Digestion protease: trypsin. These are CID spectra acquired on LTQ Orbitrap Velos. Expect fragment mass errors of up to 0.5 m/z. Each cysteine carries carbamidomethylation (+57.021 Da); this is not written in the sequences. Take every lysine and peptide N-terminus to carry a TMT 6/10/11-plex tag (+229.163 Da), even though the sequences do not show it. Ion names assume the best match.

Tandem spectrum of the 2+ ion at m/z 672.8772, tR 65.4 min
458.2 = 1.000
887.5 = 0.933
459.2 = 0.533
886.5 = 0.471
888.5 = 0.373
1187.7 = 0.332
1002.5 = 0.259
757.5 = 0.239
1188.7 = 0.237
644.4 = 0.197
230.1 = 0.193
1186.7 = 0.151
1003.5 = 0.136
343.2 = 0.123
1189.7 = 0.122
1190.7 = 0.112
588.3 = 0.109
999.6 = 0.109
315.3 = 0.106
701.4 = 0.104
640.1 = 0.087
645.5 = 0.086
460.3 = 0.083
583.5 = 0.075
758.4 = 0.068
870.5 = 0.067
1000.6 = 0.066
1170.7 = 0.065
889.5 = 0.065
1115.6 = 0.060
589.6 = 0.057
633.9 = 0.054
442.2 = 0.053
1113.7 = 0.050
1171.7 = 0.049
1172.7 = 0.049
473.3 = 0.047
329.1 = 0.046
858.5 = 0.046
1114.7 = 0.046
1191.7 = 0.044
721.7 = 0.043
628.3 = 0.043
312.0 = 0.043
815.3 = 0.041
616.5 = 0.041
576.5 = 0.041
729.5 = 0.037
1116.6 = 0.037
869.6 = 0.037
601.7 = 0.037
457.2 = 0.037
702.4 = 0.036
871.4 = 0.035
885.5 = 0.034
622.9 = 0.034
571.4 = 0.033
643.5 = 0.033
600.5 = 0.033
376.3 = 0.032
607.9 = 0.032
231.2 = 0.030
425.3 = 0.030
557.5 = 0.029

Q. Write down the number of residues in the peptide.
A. Number of residues: 9.

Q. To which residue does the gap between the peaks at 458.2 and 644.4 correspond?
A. Spacing 186.2 -> tryptophan (W), residue mass 186.1.

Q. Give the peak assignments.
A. 230.1 y4 2+; 588.3 y5; 701.4 y6; 887.5 y7; 1002.5 y8; 343.2 b1; 458.2 b2; 644.4 b3; 757.5 b4; 886.5 b5; 999.6 b6; 1113.7 b7; 1170.7 b8; 329.1 y3-NH3; 442.2 y4-NH3; 571.4 y5-NH3; 870.5 y7-NH3; 315.3 a1; 616.5 a3; 729.5 a4; 858.5 a5; 645.5 b3 isotope; 702.4 y6 isotope; 758.4 b4 isotope; 871.4 y7-NH3 isotope; 888.5 y7 isotope; 1000.6 b6 isotope; 1003.5 y8 isotope; 1171.7 b8 isotope

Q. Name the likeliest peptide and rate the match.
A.
1. IDWLELNGR: very high, 99%

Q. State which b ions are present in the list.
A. b1, b2, b3, b4, b5, b6, b7 and b8.

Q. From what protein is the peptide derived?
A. Intraflagellar transport protein 172 homolog (PECAL_2P19090, A0A8J2SIY0), residues 518 to 526; it is shared, with other genes numbering 3.

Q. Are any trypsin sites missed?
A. It has none.